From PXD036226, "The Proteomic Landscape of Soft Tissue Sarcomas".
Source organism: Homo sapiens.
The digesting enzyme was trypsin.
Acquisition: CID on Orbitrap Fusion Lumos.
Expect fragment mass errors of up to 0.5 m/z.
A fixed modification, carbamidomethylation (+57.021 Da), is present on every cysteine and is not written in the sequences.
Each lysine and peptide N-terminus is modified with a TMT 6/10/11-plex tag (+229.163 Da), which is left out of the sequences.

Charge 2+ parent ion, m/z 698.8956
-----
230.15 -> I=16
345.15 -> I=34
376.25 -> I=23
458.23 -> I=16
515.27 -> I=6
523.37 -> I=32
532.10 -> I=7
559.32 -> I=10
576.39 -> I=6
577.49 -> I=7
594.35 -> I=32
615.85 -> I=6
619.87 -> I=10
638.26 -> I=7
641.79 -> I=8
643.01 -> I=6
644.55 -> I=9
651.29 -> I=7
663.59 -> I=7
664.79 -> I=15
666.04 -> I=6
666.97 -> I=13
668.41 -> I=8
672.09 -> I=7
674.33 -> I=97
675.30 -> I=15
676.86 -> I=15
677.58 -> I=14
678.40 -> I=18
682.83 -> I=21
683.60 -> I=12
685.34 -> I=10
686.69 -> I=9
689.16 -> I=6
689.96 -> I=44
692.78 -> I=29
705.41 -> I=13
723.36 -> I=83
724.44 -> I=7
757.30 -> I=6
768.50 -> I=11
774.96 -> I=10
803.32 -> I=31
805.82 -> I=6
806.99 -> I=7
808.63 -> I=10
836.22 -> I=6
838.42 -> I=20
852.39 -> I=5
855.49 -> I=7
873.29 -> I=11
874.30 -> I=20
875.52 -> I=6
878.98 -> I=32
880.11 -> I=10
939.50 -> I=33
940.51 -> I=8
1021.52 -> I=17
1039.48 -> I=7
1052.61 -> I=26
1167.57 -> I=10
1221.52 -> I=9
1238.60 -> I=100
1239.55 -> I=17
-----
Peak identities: 376.25: y1 +K, 523.37: y2 +F, 594.35: y3 +A, 723.36: y4 +E, 838.42: y5 +D, 939.50: y6 +T, 1052.61: y7 +I, 345.15: b1 +D, 458.23: b2 +I, 559.32: b3 +T, 674.33: b4 +D, 803.32: b5 +E, 874.30: b6 +A, 1021.52: b7 +F, 576.39: y3-H2O, 705.41: y4-H2O, 689.96: prec-H2O 2+, 675.30: b4 iso1, 724.44: y4 iso1, 940.51: y6 iso1
Peptide call: DITDEAFK 99%
Error: +8.2 ppm | Intensity explained: 51% | Backbone bonds with an ion: 7 of 7 | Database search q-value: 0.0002 | From protein: Formimidoyltransferase-cyclodeaminase (FTCD, O95954) | Location: 504-511 | Precursor neutral mass: 1395.777 Da